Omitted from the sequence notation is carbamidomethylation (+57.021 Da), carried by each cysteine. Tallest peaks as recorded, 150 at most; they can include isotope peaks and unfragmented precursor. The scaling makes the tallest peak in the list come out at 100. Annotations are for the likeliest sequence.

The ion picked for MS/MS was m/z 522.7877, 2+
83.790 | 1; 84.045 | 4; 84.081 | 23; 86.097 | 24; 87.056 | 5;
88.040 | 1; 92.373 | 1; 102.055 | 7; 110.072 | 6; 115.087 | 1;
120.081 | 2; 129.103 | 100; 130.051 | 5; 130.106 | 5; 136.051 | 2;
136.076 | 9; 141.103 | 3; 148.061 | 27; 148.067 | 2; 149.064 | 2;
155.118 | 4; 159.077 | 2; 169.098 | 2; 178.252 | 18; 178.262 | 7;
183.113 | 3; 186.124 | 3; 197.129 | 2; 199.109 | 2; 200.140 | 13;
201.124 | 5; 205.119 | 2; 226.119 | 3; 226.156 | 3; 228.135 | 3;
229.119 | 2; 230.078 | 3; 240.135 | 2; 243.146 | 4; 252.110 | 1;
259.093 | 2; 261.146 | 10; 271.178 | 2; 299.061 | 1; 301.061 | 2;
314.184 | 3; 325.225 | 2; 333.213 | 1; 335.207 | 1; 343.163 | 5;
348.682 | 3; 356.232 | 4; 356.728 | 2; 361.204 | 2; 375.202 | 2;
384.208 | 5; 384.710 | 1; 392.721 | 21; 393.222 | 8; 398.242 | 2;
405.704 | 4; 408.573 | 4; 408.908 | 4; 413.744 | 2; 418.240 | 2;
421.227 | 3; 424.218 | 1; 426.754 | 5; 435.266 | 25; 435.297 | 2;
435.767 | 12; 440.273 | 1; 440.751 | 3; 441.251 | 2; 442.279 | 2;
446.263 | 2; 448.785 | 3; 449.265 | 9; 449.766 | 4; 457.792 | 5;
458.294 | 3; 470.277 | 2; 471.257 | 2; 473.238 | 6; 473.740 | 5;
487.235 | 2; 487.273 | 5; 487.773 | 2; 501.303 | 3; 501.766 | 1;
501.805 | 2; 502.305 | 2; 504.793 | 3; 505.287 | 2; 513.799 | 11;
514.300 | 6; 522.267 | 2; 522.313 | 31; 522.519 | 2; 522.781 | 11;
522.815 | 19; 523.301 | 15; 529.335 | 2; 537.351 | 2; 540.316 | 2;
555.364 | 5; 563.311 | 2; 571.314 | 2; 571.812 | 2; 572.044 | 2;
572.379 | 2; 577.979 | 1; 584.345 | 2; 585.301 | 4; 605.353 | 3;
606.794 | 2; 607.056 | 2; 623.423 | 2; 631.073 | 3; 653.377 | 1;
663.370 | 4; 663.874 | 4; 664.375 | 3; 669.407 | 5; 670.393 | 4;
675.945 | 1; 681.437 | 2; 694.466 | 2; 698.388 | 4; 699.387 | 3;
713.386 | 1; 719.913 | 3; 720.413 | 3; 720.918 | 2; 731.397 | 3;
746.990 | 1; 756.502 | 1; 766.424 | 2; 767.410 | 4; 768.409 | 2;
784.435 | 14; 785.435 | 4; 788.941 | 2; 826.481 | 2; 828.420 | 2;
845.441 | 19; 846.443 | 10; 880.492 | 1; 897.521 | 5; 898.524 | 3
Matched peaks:
  84.05 E-H2O immonium
  84.08 K-NH3 immonium
  86.10 L/I immonium
  87.06 N immonium
  88.04 D immonium
  102.06 E immonium
  130.05 y1-H2O
  148.06 y1
  149.06 y1 13C
  183.11 b2-NH3
  200.14 b2
  261.15 y2
  314.18 b3
  335.21 b6++
  343.16 internal LND
  356.23 internal NKL
  384.21 b7-NH3++
  384.71 b7-NH3++ 13C
  392.72 b7++
  393.22 b7++ 13C
  440.75 b8-NH3++
  441.25 b8-NH3++ 13C
  442.28 b4
  449.27 b8++
  449.77 b8++ 13C
  470.28 internal NKLN
  471.26 internal KLND
  487.27 y8++
  487.77 y8++ 13C
  537.35 b5-H2O
  555.36 b5
  669.41 b6
  713.39 y6-H2O
  731.40 y6
  766.42 b7-H2O
  767.41 b7-NH3
  768.41 b7-NH3 13C
  784.44 b7
  785.44 b7 13C
  828.42 y7-NH3
  845.44 y7
  846.44 y7 13C
  880.49 b8-NH3
  897.52 b8
  898.52 b8 13C
Best hit: AKNKLNDLE [confident, 99%]
Intensity explained: 37%
Bond coverage: 8 of 8
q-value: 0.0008
Protein match: Keratin, type II cytoskeletal 1 (KRT1, P04264)
Precursor neutral mass: 1043.561 Da
Cleavage: one end was not made by the enzyme
Order taken from the database: none

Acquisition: The sample derives from Homo sapiens. Sample details: material: cell lysate affinity pull-down; extract: anti-HA pull-down. Digestion enzyme: Glu-C. Peptides were fragmented with HCD and the spectra were recorded on Orbitrap Fusion Lumos.